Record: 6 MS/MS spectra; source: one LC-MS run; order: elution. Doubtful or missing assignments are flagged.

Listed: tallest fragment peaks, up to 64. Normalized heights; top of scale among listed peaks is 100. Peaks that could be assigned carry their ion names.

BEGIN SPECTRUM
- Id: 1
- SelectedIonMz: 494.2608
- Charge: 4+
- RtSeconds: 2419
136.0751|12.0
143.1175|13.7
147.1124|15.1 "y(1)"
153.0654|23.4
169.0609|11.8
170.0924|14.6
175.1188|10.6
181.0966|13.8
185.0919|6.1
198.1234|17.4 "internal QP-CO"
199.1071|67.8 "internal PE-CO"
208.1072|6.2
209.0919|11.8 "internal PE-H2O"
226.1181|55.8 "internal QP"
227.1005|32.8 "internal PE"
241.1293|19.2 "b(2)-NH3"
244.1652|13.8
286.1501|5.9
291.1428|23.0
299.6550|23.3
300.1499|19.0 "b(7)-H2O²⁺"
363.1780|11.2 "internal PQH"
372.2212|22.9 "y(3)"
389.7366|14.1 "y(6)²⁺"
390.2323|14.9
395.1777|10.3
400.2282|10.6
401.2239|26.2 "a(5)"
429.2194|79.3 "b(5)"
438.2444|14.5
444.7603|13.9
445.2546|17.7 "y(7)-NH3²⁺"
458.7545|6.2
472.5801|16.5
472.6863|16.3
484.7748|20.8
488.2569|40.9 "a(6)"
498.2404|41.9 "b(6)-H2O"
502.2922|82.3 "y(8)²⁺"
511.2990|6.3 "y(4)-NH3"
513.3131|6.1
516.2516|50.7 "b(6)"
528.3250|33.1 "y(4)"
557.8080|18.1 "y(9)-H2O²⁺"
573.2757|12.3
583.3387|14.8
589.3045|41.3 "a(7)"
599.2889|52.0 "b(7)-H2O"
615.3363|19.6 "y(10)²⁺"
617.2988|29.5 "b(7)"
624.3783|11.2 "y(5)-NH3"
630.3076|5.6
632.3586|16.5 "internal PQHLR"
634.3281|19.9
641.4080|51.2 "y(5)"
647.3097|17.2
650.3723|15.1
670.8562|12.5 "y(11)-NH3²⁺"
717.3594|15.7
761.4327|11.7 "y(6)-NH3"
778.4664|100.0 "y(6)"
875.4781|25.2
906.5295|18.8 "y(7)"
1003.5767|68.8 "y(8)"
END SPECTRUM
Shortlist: {"SR(me)GGGSTQPEPQHLRPQK": "85%", "something unlisted": "15%"}

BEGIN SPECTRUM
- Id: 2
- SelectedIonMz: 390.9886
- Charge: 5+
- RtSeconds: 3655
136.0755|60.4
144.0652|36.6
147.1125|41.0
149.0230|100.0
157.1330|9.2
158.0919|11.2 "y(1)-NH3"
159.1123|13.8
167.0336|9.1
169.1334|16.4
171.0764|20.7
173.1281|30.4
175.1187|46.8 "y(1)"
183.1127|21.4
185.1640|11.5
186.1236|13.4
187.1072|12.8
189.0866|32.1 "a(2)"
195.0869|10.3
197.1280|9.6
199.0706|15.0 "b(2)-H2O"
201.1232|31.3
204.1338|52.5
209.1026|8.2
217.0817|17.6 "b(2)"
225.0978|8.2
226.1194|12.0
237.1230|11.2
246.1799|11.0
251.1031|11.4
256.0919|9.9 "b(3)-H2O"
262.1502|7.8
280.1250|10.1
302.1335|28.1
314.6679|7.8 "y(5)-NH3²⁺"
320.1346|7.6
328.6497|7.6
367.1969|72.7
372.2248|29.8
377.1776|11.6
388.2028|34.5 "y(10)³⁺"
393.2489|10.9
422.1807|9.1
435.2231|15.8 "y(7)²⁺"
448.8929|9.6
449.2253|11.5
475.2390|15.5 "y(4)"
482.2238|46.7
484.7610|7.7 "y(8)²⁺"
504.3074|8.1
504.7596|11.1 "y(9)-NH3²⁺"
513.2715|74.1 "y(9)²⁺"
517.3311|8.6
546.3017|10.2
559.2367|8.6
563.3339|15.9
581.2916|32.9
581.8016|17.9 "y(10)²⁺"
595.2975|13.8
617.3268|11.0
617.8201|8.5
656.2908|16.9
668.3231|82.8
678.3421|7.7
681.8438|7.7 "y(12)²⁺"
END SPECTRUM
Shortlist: {"DTGSEVEAHGVSHR(me)GGWR": "85%", "something unlisted": "15%"}

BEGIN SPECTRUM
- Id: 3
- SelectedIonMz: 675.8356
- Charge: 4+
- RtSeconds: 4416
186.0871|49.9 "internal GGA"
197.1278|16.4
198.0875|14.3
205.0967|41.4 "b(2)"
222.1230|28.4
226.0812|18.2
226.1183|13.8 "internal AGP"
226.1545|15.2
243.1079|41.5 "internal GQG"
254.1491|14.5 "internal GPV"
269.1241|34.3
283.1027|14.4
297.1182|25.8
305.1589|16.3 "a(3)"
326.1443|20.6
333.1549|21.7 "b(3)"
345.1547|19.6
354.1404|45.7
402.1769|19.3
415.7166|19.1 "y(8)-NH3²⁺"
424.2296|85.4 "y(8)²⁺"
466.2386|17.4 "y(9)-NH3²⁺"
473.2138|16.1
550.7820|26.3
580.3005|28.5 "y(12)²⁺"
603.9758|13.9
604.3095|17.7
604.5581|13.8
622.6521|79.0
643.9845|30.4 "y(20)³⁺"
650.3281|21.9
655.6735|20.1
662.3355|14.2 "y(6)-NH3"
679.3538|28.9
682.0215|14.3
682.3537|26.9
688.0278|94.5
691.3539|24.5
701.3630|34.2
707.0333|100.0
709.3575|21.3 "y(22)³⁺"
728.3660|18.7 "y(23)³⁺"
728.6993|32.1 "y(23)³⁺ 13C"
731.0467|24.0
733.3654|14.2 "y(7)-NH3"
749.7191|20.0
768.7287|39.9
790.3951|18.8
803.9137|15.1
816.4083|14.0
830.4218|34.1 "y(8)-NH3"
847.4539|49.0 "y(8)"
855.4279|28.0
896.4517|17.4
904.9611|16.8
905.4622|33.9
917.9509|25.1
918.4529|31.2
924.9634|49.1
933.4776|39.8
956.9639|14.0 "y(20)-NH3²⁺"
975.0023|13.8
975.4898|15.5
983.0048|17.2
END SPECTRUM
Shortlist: {"FGQGGAGPVGGQGPR(me)GM(ox)GPGTPAGYGR(me)GR": "25%", "something unlisted": "75%"}

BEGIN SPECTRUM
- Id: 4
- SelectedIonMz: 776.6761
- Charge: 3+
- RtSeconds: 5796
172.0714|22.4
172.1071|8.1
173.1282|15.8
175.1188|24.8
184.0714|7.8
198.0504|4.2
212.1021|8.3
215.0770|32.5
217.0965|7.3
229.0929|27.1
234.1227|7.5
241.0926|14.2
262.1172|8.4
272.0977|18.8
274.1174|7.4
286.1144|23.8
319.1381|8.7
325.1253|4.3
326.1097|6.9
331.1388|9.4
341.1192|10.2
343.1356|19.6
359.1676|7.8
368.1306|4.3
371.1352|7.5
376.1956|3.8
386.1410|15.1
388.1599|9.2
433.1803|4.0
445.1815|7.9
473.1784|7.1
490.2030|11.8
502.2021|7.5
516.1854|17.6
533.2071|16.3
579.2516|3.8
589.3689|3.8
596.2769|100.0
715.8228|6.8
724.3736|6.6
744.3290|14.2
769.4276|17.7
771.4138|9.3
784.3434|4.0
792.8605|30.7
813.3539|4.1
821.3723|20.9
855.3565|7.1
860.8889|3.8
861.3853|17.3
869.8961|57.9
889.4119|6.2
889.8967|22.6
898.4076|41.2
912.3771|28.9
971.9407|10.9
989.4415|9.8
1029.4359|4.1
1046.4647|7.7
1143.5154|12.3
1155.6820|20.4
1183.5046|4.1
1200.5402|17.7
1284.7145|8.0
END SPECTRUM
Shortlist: none found

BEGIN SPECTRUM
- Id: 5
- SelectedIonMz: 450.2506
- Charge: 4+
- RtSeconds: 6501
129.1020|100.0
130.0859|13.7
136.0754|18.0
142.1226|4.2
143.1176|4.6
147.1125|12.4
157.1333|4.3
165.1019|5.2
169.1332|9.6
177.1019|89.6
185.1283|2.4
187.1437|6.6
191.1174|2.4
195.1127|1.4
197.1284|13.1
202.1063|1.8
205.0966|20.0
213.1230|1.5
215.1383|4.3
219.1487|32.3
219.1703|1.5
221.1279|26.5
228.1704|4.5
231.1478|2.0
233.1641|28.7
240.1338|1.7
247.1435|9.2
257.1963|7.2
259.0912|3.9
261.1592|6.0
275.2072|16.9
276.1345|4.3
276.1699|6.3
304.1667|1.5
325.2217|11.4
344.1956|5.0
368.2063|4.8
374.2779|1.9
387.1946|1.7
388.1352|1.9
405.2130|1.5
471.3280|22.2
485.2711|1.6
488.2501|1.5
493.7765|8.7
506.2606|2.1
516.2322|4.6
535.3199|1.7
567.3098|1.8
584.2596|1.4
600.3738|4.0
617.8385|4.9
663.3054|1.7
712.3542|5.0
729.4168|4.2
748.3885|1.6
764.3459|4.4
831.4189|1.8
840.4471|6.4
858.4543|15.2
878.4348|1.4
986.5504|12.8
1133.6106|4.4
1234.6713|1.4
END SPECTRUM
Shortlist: none found

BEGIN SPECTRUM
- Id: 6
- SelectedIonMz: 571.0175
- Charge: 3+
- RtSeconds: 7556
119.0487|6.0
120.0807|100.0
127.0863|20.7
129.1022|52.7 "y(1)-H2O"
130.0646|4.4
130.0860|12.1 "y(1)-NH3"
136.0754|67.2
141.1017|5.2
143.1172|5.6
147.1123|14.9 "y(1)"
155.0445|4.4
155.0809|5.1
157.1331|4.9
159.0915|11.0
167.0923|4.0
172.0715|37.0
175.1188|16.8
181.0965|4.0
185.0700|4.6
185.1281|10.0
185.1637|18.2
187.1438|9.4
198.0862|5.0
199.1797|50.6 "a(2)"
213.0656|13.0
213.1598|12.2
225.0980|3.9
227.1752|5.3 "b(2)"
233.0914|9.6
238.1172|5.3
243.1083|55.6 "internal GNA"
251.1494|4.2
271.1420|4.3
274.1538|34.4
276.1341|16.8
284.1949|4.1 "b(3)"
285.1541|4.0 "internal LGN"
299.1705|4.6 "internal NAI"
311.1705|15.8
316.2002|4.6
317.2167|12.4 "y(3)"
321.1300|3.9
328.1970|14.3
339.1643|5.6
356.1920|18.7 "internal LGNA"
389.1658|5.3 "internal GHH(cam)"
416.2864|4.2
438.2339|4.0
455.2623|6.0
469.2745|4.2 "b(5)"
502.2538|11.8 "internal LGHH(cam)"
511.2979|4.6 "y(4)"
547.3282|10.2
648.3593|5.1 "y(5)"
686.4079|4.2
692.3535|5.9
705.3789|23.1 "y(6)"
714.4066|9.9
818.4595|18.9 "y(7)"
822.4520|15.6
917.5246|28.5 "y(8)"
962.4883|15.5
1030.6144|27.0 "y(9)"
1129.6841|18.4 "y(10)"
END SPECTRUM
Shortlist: {"LLGNAIVIVLGHH(cam)LGK": "70%", "something unlisted": "30%"}

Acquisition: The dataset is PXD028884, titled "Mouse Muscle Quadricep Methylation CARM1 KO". Species: Mus musculus. Recorded for this sample: material: quadriceps muscle; genotype: CARM1 muscle knockout; extract: monomethyl arginine immunoaffinity enrichment. The digest was prepared with trypsin. Instrument: Q Exactive HF; fragmentation: HCD.